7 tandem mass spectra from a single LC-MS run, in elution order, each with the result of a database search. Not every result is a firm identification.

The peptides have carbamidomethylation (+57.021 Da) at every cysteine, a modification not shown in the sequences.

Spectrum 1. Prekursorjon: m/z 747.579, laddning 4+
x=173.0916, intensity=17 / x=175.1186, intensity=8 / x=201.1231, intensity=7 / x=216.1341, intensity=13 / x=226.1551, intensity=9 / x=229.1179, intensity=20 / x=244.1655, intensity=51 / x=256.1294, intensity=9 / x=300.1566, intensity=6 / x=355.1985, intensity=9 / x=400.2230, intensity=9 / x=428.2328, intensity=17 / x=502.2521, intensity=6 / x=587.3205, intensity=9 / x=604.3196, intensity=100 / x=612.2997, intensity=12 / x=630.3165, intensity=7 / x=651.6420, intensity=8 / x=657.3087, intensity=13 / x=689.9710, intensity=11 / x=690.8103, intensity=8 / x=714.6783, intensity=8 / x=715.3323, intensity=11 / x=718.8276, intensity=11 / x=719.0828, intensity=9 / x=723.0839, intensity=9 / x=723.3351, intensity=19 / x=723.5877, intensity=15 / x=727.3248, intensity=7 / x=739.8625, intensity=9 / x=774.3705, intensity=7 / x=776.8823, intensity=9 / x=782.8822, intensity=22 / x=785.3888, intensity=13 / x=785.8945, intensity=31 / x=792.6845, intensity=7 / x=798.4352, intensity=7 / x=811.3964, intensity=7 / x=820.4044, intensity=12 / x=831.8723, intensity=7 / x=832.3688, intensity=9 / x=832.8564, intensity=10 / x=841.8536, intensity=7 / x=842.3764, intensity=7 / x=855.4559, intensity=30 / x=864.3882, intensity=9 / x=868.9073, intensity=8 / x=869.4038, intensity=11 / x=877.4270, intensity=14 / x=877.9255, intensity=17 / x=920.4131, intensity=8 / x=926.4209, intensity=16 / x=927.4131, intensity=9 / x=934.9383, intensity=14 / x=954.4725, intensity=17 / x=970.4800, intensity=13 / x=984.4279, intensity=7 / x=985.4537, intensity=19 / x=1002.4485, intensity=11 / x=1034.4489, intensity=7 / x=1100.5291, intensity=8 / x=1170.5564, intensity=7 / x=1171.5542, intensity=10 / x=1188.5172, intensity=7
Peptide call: IDASKNEEDEGHSNSS(ph)PRHTEAAAAQR
Confidence: fair, 80%
Not ruled out: IDASKNEEDEGHSNS(ph)SPRHTEAAAAQR, speculative, 5%
The doubt is over which residue is modified.
Labelled peaks for the leading candidate:
x=173.0916, intensity=17, annotation=? / x=175.1186, intensity=8, annotation=y1 / x=201.1231, intensity=7, annotation=a2 / x=216.1341, intensity=13, annotation=? / x=226.1551, intensity=9, annotation=? / x=229.1179, intensity=20, annotation=b2 / x=244.1655, intensity=51, annotation=? / x=256.1294, intensity=9, annotation=? / x=300.1566, intensity=6, annotation=b3 / x=355.1985, intensity=9, annotation=? / x=400.2230, intensity=9, annotation=? / x=428.2328, intensity=17, annotation=y4-17 / x=502.2521, intensity=6, annotation=? / x=587.3205, intensity=9, annotation=y6 / x=604.3196, intensity=100, annotation=y11^2+ / x=612.2997, intensity=12, annotation=b6-17 / x=630.3165, intensity=7, annotation=? / x=651.6420, intensity=8, annotation=? / x=657.3087, intensity=13, annotation=? / x=689.9710, intensity=11, annotation=? / x=690.8103, intensity=8, annotation=? / x=714.6783, intensity=8, annotation=? / x=715.3323, intensity=11, annotation=? / x=718.8276, intensity=11, annotation=? / x=719.0828, intensity=9, annotation=? / x=723.0839, intensity=9, annotation=precursor-98^4+ / x=723.3351, intensity=19, annotation=precursor-98^4+ isotope / x=723.5877, intensity=15, annotation=precursor-98^4+ 2nd isotope / x=727.3248, intensity=7, annotation=? / x=739.8625, intensity=9, annotation=? / x=774.3705, intensity=7, annotation=? / x=776.8823, intensity=9, annotation=? / x=782.8822, intensity=22, annotation=y15-98^2+ / x=785.3888, intensity=13, annotation=? / x=785.8945, intensity=31, annotation=? / x=792.6845, intensity=7, annotation=? / x=798.4352, intensity=7, annotation=? / x=811.3964, intensity=7, annotation=? / x=820.4044, intensity=12, annotation=? / x=831.8723, intensity=7, annotation=y15^2+ / x=832.3688, intensity=9, annotation=y15^2+ isotope / x=832.8564, intensity=10, annotation=? / x=841.8536, intensity=7, annotation=b16-98^2+ / x=842.3764, intensity=7, annotation=? / x=855.4559, intensity=30, annotation=? / x=864.3882, intensity=9, annotation=? / x=868.9073, intensity=8, annotation=? / x=869.4038, intensity=11, annotation=b8-18 / x=877.4270, intensity=14, annotation=? / x=877.9255, intensity=17, annotation=? / x=920.4131, intensity=8, annotation=y25^3+ / x=926.4209, intensity=16, annotation=? / x=927.4131, intensity=9, annotation=? / x=934.9383, intensity=14, annotation=? / x=954.4725, intensity=17, annotation=y9 / x=970.4800, intensity=13, annotation=? / x=984.4279, intensity=7, annotation=b9-18 / x=985.4537, intensity=19, annotation=? / x=1002.4485, intensity=11, annotation=b9 / x=1034.4489, intensity=7, annotation=? / x=1100.5291, intensity=8, annotation=? / x=1170.5564, intensity=7, annotation=? / x=1171.5542, intensity=10, annotation=? / x=1188.5172, intensity=7, annotation=b11

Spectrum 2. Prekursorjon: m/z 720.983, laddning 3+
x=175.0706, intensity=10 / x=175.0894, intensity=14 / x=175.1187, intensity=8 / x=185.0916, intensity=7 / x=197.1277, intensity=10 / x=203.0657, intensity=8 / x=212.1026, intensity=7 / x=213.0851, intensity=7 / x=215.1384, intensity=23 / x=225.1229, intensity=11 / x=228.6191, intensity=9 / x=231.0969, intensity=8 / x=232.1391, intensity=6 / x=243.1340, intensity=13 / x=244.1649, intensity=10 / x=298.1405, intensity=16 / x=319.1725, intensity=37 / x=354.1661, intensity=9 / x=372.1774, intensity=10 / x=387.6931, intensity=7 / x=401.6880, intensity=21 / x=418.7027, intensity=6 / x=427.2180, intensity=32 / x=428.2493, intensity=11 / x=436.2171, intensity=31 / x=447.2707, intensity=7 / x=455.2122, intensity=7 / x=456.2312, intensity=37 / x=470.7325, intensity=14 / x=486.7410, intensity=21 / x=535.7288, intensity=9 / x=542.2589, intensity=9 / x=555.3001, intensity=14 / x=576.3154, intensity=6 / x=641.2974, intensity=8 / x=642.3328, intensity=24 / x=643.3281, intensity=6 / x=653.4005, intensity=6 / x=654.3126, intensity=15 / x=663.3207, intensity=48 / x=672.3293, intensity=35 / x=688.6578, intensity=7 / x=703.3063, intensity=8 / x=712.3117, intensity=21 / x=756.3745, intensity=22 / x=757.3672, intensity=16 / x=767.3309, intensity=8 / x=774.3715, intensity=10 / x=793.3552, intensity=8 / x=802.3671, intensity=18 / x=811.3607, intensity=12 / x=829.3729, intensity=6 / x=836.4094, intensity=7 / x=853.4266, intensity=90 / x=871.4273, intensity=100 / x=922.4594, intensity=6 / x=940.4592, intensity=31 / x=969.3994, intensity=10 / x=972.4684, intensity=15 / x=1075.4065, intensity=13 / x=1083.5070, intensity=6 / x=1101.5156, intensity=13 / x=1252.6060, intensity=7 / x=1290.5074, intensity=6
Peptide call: DSLSTHTS(ph)PSQSPNSVHGSR
Confidence: tentative, 60%
Not ruled out: DSLSTHT(ph)SPSQSPNSVHGSR, speculative, 10%; DSLS(ph)THTSPSQSPNSVHGSR, speculative, 10%; DSLSTHTSPS(ph)QSPNSVHGSR, speculative, 5%
The doubt is over which residue is modified.
Labelled peaks for the leading candidate:
x=175.0706, intensity=10, annotation=a2 / x=175.0894, intensity=14, annotation=? / x=175.1187, intensity=8, annotation=y1 / x=185.0916, intensity=7, annotation=internal PS / x=197.1277, intensity=10, annotation=? / x=203.0657, intensity=8, annotation=b2 / x=212.1026, intensity=7, annotation=internal PN / x=213.0851, intensity=7, annotation=? / x=215.1384, intensity=23, annotation=? / x=225.1229, intensity=11, annotation=? / x=228.6191, intensity=9, annotation=y4^2+ / x=231.0969, intensity=8, annotation=? / x=232.1391, intensity=6, annotation=? / x=243.1340, intensity=13, annotation=? / x=244.1649, intensity=10, annotation=? / x=298.1405, intensity=16, annotation=b3-18 / x=319.1725, intensity=37, annotation=y3 / x=354.1661, intensity=9, annotation=? / x=372.1774, intensity=10, annotation=? / x=387.6931, intensity=7, annotation=? / x=401.6880, intensity=21, annotation=? / x=418.7027, intensity=6, annotation=y8-17^2+ / x=427.2180, intensity=32, annotation=y8^2+ / x=428.2493, intensity=11, annotation=? / x=436.2171, intensity=31, annotation=? / x=447.2707, intensity=7, annotation=? / x=455.2122, intensity=7, annotation=? / x=456.2312, intensity=37, annotation=y4 / x=470.7325, intensity=14, annotation=y9^2+ / x=486.7410, intensity=21, annotation=? / x=535.7288, intensity=9, annotation=? / x=542.2589, intensity=9, annotation=? / x=555.3001, intensity=14, annotation=y5 / x=576.3154, intensity=6, annotation=? / x=641.2974, intensity=8, annotation=? / x=642.3328, intensity=24, annotation=y6 / x=643.3281, intensity=6, annotation=? / x=653.4005, intensity=6, annotation=? / x=654.3126, intensity=15, annotation=? / x=663.3207, intensity=48, annotation=? / x=672.3293, intensity=35, annotation=? / x=688.6578, intensity=7, annotation=? / x=703.3063, intensity=8, annotation=? / x=712.3117, intensity=21, annotation=? / x=756.3745, intensity=22, annotation=y7 / x=757.3672, intensity=16, annotation=? / x=767.3309, intensity=8, annotation=? / x=774.3715, intensity=10, annotation=? / x=793.3552, intensity=8, annotation=? / x=802.3671, intensity=18, annotation=? / x=811.3607, intensity=12, annotation=b8-98 / x=829.3729, intensity=6, annotation=? / x=836.4094, intensity=7, annotation=? / x=853.4266, intensity=90, annotation=y8 / x=871.4273, intensity=100, annotation=? / x=922.4594, intensity=6, annotation=? / x=940.4592, intensity=31, annotation=y9 / x=969.3994, intensity=10, annotation=? / x=972.4684, intensity=15, annotation=? / x=1075.4065, intensity=13, annotation=b10-18 / x=1083.5070, intensity=6, annotation=? / x=1101.5156, intensity=13, annotation=? / x=1252.6060, intensity=7, annotation=y12 / x=1290.5074, intensity=6, annotation=b12-18

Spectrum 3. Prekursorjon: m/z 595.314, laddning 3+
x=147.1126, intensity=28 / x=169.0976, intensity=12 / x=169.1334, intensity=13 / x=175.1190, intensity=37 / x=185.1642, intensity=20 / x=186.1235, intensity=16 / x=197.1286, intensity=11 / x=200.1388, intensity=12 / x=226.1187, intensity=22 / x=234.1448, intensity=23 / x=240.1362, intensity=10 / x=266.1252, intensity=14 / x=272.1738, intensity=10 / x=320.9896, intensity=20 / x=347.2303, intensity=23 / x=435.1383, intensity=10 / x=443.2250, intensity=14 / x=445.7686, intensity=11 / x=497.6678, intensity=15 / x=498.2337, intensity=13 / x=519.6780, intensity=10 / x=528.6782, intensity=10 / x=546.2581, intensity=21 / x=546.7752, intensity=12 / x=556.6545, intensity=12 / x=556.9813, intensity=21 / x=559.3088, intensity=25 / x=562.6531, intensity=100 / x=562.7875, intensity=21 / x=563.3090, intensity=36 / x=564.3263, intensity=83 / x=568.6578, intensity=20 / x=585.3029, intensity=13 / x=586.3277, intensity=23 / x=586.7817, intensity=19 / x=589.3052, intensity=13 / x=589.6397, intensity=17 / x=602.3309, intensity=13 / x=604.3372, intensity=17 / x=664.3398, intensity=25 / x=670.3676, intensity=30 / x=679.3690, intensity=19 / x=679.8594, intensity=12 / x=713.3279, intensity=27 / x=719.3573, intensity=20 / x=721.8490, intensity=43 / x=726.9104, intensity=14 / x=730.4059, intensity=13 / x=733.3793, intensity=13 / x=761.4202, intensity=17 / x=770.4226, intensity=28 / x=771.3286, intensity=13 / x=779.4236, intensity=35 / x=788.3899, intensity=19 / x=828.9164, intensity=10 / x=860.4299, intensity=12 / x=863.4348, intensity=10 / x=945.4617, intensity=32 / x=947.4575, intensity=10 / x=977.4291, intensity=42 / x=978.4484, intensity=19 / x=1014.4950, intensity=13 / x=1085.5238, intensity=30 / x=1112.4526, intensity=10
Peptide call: KGPTRPPRPGT(ph)PDLSK
Confidence: fair, 80%
Not ruled out: KGPT(ph)RPPRPGTPDLSK, speculative, 5%
The doubt is over which residue is modified.
Labelled peaks for the leading candidate:
x=147.1126, intensity=28, annotation=y1 / x=169.0976, intensity=12, annotation=b2-17 / x=169.1334, intensity=13, annotation=? / x=175.1190, intensity=37, annotation=? / x=185.1642, intensity=20, annotation=? / x=186.1235, intensity=16, annotation=b2 / x=197.1286, intensity=11, annotation=? / x=200.1388, intensity=12, annotation=? / x=226.1187, intensity=22, annotation=? / x=234.1448, intensity=23, annotation=y2 / x=240.1362, intensity=10, annotation=? / x=266.1252, intensity=14, annotation=? / x=272.1738, intensity=10, annotation=? / x=320.9896, intensity=20, annotation=? / x=347.2303, intensity=23, annotation=y3 / x=435.1383, intensity=10, annotation=? / x=443.2250, intensity=14, annotation=? / x=445.7686, intensity=11, annotation=b8^2+ / x=497.6678, intensity=15, annotation=? / x=498.2337, intensity=13, annotation=? / x=519.6780, intensity=10, annotation=? / x=528.6782, intensity=10, annotation=? / x=546.2581, intensity=21, annotation=? / x=546.7752, intensity=12, annotation=? / x=556.6545, intensity=12, annotation=? / x=556.9813, intensity=21, annotation=? / x=559.3088, intensity=25, annotation=y5 / x=562.6531, intensity=100, annotation=precursor-98^3+ / x=562.7875, intensity=21, annotation=? / x=563.3090, intensity=36, annotation=? / x=564.3263, intensity=83, annotation=b11-98^2+ / x=568.6578, intensity=20, annotation=? / x=585.3029, intensity=13, annotation=? / x=586.3277, intensity=23, annotation=? / x=586.7817, intensity=19, annotation=? / x=589.3052, intensity=13, annotation=precursor-18^3+ / x=589.6397, intensity=17, annotation=precursor-17^3+ / x=602.3309, intensity=13, annotation=? / x=604.3372, intensity=17, annotation=? / x=664.3398, intensity=25, annotation=? / x=670.3676, intensity=30, annotation=b13-98^2+ / x=679.3690, intensity=19, annotation=? / x=679.8594, intensity=12, annotation=? / x=713.3279, intensity=27, annotation=? / x=719.3573, intensity=20, annotation=b13^2+ / x=721.8490, intensity=43, annotation=? / x=726.9104, intensity=14, annotation=b14-98^2+ / x=730.4059, intensity=13, annotation=? / x=733.3793, intensity=13, annotation=? / x=761.4202, intensity=17, annotation=? / x=770.4226, intensity=28, annotation=b15-98^2+ / x=771.3286, intensity=13, annotation=? / x=779.4236, intensity=35, annotation=y15-98^2+ / x=788.3899, intensity=19, annotation=? / x=828.9164, intensity=10, annotation=? / x=860.4299, intensity=12, annotation=? / x=863.4348, intensity=10, annotation=? / x=945.4617, intensity=32, annotation=? / x=947.4575, intensity=10, annotation=? / x=977.4291, intensity=42, annotation=? / x=978.4484, intensity=19, annotation=? / x=1014.4950, intensity=13, annotation=? / x=1085.5238, intensity=30, annotation=? / x=1112.4526, intensity=10, annotation=?

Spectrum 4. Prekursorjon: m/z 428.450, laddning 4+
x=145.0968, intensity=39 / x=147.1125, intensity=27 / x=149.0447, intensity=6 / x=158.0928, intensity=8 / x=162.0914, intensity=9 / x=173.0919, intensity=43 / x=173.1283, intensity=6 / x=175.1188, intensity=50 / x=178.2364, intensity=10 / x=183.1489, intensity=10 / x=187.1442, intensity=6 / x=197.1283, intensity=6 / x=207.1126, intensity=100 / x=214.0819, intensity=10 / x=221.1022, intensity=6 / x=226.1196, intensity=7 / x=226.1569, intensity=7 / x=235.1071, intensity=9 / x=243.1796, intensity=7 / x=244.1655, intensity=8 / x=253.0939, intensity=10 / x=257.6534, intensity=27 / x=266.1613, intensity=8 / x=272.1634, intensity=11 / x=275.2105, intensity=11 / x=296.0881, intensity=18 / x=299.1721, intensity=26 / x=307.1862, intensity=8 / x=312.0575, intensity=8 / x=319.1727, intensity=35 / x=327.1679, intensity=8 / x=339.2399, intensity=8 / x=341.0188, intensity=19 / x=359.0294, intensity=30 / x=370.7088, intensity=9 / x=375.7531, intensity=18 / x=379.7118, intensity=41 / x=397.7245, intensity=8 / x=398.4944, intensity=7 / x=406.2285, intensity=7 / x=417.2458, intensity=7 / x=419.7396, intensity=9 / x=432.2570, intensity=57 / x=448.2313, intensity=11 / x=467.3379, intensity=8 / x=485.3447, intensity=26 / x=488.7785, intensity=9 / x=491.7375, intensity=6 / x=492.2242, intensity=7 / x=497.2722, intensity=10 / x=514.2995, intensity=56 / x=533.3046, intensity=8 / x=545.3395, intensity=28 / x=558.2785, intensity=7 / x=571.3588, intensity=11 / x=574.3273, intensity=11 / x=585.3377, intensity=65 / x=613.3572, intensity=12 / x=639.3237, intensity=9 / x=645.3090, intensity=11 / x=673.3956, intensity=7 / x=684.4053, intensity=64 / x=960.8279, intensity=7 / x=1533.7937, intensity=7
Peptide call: SFES(ph)DAEDHKPLKK
Confidence: fair, 75%
Not ruled out: S(ph)FESDAEDHKPLKK, speculative, 15%
The doubt is over which residue is modified.
Labelled peaks for the leading candidate:
x=145.0968, intensity=39, annotation=? / x=147.1125, intensity=27, annotation=y1 / x=149.0447, intensity=6, annotation=? / x=158.0928, intensity=8, annotation=? / x=162.0914, intensity=9, annotation=? / x=173.0919, intensity=43, annotation=? / x=173.1283, intensity=6, annotation=? / x=175.1188, intensity=50, annotation=? / x=178.2364, intensity=10, annotation=? / x=183.1489, intensity=10, annotation=? / x=187.1442, intensity=6, annotation=? / x=197.1283, intensity=6, annotation=? / x=207.1126, intensity=100, annotation=a2 / x=214.0819, intensity=10, annotation=? / x=221.1022, intensity=6, annotation=? / x=226.1196, intensity=7, annotation=? / x=226.1569, intensity=7, annotation=? / x=235.1071, intensity=9, annotation=b2 / x=243.1796, intensity=7, annotation=y4^2+ / x=244.1655, intensity=8, annotation=? / x=253.0939, intensity=10, annotation=? / x=257.6534, intensity=27, annotation=? / x=266.1613, intensity=8, annotation=? / x=272.1634, intensity=11, annotation=? / x=275.2105, intensity=11, annotation=y2 / x=296.0881, intensity=18, annotation=? / x=299.1721, intensity=26, annotation=? / x=307.1862, intensity=8, annotation=? / x=312.0575, intensity=8, annotation=? / x=319.1727, intensity=35, annotation=? / x=327.1679, intensity=8, annotation=? / x=339.2399, intensity=8, annotation=? / x=341.0188, intensity=19, annotation=? / x=359.0294, intensity=30, annotation=? / x=370.7088, intensity=9, annotation=? / x=375.7531, intensity=18, annotation=y6^2+ / x=379.7118, intensity=41, annotation=? / x=397.7245, intensity=8, annotation=? / x=398.4944, intensity=7, annotation=? / x=406.2285, intensity=7, annotation=? / x=417.2458, intensity=7, annotation=? / x=419.7396, intensity=9, annotation=? / x=432.2570, intensity=57, annotation=? / x=448.2313, intensity=11, annotation=? / x=467.3379, intensity=8, annotation=y4-18 / x=485.3447, intensity=26, annotation=y4 / x=488.7785, intensity=9, annotation=y8-18^2+ / x=491.7375, intensity=6, annotation=? / x=492.2242, intensity=7, annotation=? / x=497.2722, intensity=10, annotation=? / x=514.2995, intensity=56, annotation=? / x=533.3046, intensity=8, annotation=y9^2+ / x=545.3395, intensity=28, annotation=? / x=558.2785, intensity=7, annotation=? / x=571.3588, intensity=11, annotation=? / x=574.3273, intensity=11, annotation=? / x=585.3377, intensity=65, annotation=? / x=613.3572, intensity=12, annotation=? / x=639.3237, intensity=9, annotation=? / x=645.3090, intensity=11, annotation=? / x=673.3956, intensity=7, annotation=? / x=684.4053, intensity=64, annotation=? / x=960.8279, intensity=7, annotation=? / x=1533.7937, intensity=7, annotation=?

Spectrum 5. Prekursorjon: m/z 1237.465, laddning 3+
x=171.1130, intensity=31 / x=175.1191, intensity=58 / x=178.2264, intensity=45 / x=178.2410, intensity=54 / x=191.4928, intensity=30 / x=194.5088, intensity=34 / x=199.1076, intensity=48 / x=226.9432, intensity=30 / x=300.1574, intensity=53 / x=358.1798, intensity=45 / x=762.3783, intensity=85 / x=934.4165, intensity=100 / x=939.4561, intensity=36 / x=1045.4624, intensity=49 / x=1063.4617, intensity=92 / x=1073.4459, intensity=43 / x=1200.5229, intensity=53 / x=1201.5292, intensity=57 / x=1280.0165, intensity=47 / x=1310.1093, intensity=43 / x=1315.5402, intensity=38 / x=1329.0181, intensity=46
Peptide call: TPTPLM(ox)ANDS(ph)TETS(ph)EAGEEEEDHEGDSENKER
Confidence: speculative, 20%
Not ruled out: TPTPLM(ox)ANDS(ph)T(ph)ETSEAGEEEEDHEGDSENKER, speculative, 15%; TPTPLM(ox)ANDS(ph)TET(ph)SEAGEEEEDHEGDSENKER, speculative, 10%; TPTPLM(ox)ANDST(ph)ETS(ph)EAGEEEEDHEGDSENKER, speculative, 10%
The doubt is over which residue is modified.
Labelled peaks for the leading candidate:
x=171.1130, intensity=31, annotation=a2 / x=175.1191, intensity=58, annotation=y1 / x=178.2264, intensity=45, annotation=? / x=178.2410, intensity=54, annotation=? / x=191.4928, intensity=30, annotation=? / x=194.5088, intensity=34, annotation=? / x=199.1076, intensity=48, annotation=b2 / x=226.9432, intensity=30, annotation=? / x=300.1574, intensity=53, annotation=b3 / x=358.1798, intensity=45, annotation=internal PLM(ox) / x=762.3783, intensity=85, annotation=y6 / x=934.4165, intensity=100, annotation=y8 / x=939.4561, intensity=36, annotation=? / x=1045.4624, intensity=49, annotation=y9-18 / x=1063.4617, intensity=92, annotation=y9 / x=1073.4459, intensity=43, annotation=? / x=1200.5229, intensity=53, annotation=y10 / x=1201.5292, intensity=57, annotation=y10 isotope / x=1280.0165, intensity=47, annotation=? / x=1310.1093, intensity=43, annotation=? / x=1315.5402, intensity=38, annotation=y11 / x=1329.0181, intensity=46, annotation=?

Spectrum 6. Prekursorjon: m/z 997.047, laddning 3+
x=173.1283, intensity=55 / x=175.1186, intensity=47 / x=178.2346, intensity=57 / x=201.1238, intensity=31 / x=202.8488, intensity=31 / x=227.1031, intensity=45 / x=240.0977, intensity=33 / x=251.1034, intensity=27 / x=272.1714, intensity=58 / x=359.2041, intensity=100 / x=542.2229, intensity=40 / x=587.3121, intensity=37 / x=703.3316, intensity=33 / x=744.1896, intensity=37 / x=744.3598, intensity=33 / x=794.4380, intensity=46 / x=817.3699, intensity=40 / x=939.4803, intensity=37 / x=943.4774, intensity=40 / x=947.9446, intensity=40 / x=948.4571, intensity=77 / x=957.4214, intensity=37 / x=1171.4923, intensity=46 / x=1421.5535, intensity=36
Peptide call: no reliable match

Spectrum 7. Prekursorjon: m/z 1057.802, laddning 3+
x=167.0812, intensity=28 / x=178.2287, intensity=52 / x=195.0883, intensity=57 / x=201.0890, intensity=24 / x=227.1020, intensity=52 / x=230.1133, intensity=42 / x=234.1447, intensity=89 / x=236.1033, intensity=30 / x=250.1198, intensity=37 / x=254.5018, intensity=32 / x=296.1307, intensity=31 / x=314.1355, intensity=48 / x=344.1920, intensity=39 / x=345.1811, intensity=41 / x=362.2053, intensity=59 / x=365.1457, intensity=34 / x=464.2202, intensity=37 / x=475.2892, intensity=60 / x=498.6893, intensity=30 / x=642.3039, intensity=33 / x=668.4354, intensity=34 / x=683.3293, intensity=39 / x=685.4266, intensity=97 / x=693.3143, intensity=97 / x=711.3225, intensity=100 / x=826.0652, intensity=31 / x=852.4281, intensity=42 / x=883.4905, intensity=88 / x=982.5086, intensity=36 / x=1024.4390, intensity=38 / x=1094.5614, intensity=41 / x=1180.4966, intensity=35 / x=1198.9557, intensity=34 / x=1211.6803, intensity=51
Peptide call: GHTQTWPDTSS(ph)PEVMQTQVES(ph)PLLQSK
Confidence: tentative, 60%
Not ruled out: GHTQTWPDTS(ph)SPEVMQTQVES(ph)PLLQSK, speculative, 25%
The doubt is over which residue is modified.
Labelled peaks for the leading candidate:
x=167.0812, intensity=28, annotation=? / x=178.2287, intensity=52, annotation=? / x=195.0883, intensity=57, annotation=b2 / x=201.0890, intensity=24, annotation=? / x=227.1020, intensity=52, annotation=internal PE / x=230.1133, intensity=42, annotation=internal TQ / x=234.1447, intensity=89, annotation=y2 / x=236.1033, intensity=30, annotation=? / x=250.1198, intensity=37, annotation=? / x=254.5018, intensity=32, annotation=? / x=296.1307, intensity=31, annotation=? / x=314.1355, intensity=48, annotation=internal PDT / x=344.1920, intensity=39, annotation=y3-18 / x=345.1811, intensity=41, annotation=y3-17 / x=362.2053, intensity=59, annotation=y3 / x=365.1457, intensity=34, annotation=? / x=464.2202, intensity=37, annotation=? / x=475.2892, intensity=60, annotation=y4 / x=498.6893, intensity=30, annotation=? / x=642.3039, intensity=33, annotation=? / x=668.4354, intensity=34, annotation=? / x=683.3293, intensity=39, annotation=a6 / x=685.4266, intensity=97, annotation=y6 / x=693.3143, intensity=97, annotation=b6-18 / x=711.3225, intensity=100, annotation=b6 / x=826.0652, intensity=31, annotation=? / x=852.4281, intensity=42, annotation=y7 / x=883.4905, intensity=88, annotation=y8-98 / x=982.5086, intensity=36, annotation=? / x=1024.4390, intensity=38, annotation=b9 / x=1094.5614, intensity=41, annotation=? / x=1180.4966, intensity=35, annotation=b11-98 / x=1198.9557, intensity=34, annotation=? / x=1211.6803, intensity=51, annotation=y11-98

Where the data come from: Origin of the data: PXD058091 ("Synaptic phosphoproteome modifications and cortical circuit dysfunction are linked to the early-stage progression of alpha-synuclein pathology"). Organism(s): Mus musculus. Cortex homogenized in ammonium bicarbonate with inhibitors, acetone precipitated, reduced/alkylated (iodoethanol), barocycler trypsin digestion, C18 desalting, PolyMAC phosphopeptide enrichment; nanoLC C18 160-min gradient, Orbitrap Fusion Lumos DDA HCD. Sample conditions: strain: C57; material: sensorimotor cortex homogenate; treatment: monomeric alpha-synuclein (control); time: 3 months post-injection; extract: phosphopeptide enrichment (PolyMAC). Peptides were generated by digestion with trypsin. Spectra were acquired by HCD fragmentation; the instrument was Orbitrap Fusion Lumos.